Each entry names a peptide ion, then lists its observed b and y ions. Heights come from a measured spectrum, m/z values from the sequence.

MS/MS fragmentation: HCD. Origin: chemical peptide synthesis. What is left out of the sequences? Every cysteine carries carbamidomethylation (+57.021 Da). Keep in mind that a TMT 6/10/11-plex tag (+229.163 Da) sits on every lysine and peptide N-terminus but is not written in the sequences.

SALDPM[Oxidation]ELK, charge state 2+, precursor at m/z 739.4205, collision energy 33
317.202 (10) = b1
376.276 (15) = y1
388.239 (14) = b2
431.749 (2) = y5++
489.360 (11) = y2
501.323 (12) = b3
616.350 (100) = b4
618.402 (4) = y3
862.491 (18) = y5
977.518 (1) = y6
989.481 (1) = b7

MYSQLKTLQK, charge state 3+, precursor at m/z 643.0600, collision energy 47
361.211 (100) = b1
376.276 (77) = y1
504.334 (39) = y2
524.274 (41) = b2
538.366 (6) = y5++
594.908 (4) = y6++
605.357 (11) = b6++
611.306 (32) = b3
617.418 (24) = y3
655.881 (7) = b7++
702.453 (3) = y8++
718.466 (27) = y4
739.365 (47) = b4
783.985 (3) = y9++
852.449 (22) = b5

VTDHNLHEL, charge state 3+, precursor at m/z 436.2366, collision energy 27
132.102 (19) = y1
261.145 (6) = y2
329.239 (6) = b1
341.690 (43) = b4++
381.698 (23) = y6++
398.203 (27) = y3
398.711 (90) = b5++
430.286 (5) = b2
455.253 (59) = b6++
489.736 (1) = y8++
511.287 (10) = y4
523.783 (80) = b7++
545.313 (100) = b3
588.304 (39) = b8++
625.330 (22) = y5
682.372 (8) = b4
762.389 (2) = y6
796.415 (12) = b5
909.499 (31) = b6

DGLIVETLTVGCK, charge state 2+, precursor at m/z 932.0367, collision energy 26
345.197 (47) = b1
376.276 (25) = y1
402.219 (10) = b2
515.303 (46) = b3
536.306 (18) = y2
593.328 (100) = y3
628.387 (86) = b4
692.396 (34) = y4
727.455 (57) = b5
793.444 (57) = y5
856.498 (53) = b6
906.528 (23) = y6
957.545 (26) = b7
1007.576 (55) = y7
1070.630 (33) = b8
1136.618 (62) = y8
1171.677 (30) = b9
1235.687 (76) = y9
1270.746 (23) = b10
1327.767 (8) = b11
1348.771 (36) = y10
1461.855 (5) = y11
1487.798 (11) = b12
1518.876 (28) = y12

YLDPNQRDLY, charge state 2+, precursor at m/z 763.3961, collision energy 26
393.234 (5) = b1
506.318 (5) = b2
558.804 (4) = b7++
616.317 (15) = b8++
621.345 (100) = b3
832.440 (2) = b5
905.448 (88) = y7
960.499 (1) = b6
1020.474 (3) = y8
1133.559 (3) = y9

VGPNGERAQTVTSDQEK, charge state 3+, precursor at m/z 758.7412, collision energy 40
329.239 (91) = b1
376.276 (88) = y1
386.260 (49) = b2
470.264 (25) = b7++
505.318 (36) = y2
505.783 (5) = b8++
569.812 (12) = b9++
597.356 (26) = b4
620.336 (19) = b10++
633.377 (100) = y3
654.377 (17) = b5
669.870 (12) = b11++
720.394 (9) = b12++
746.402 (20) = y11++
748.404 (26) = y4
763.910 (5) = b13++
783.420 (36) = b6
821.423 (96) = b14++
835.436 (44) = y5
839.434 (6) = y13++
885.453 (15) = b15++
896.455 (2) = y14++
936.484 (79) = y6
939.521 (5) = b7
944.982 (17) = y15++
949.974 (19) = b16++
973.492 (73) = y16++
1010.558 (7) = b8
1035.552 (26) = y7
1136.600 (21) = y8
1138.617 (6) = b9
1239.664 (4) = b10
1264.658 (9) = y9
1335.695 (14) = y10
1338.733 (2) = b11
1439.780 (2) = b12
1641.839 (12) = b14
1791.903 (4) = y14

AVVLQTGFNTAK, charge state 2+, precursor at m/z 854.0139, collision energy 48
301.207 (100) = b1
376.276 (18) = y1
400.276 (85) = b2
447.313 (9) = y2
499.344 (43) = b3
548.361 (5) = y3
612.428 (13) = b4
662.403 (4) = y4
740.487 (5) = b5
809.472 (1) = y5
841.534 (1) = b6
866.493 (1) = y6
898.556 (1) = b7
967.541 (1) = y7

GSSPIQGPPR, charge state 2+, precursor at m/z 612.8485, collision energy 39
175.119 (31) = y1
272.172 (11) = y2
287.192 (38) = b1
369.224 (44) = y3
374.224 (40) = b2
382.724 (1) = y7++
426.246 (49) = y4
461.256 (100) = b3
554.305 (18) = y5
558.308 (6) = b4
667.389 (6) = y6
671.393 (79) = b5
764.441 (44) = y7
799.451 (69) = b6
851.473 (19) = y8
856.473 (86) = b7
938.505 (17) = y9
953.525 (3) = b8